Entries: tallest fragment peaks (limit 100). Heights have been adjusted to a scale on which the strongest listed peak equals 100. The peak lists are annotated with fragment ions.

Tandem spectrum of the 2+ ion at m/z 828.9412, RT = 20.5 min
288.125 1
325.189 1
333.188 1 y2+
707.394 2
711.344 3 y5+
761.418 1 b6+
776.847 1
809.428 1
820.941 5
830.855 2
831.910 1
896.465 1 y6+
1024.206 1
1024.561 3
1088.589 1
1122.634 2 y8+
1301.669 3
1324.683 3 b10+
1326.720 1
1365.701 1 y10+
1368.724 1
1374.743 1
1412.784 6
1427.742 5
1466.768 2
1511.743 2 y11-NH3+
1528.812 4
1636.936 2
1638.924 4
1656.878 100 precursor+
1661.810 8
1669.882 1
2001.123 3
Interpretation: KYNELLK[Carbamidomethyl]SYQWK [40%]
Observed mass: 1655.868 Da

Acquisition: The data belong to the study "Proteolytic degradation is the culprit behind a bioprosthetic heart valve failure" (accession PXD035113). Material from Homo sapiens was analysed. The peptides come from proteins digested with trypsin. The mass spectrometer was maXis.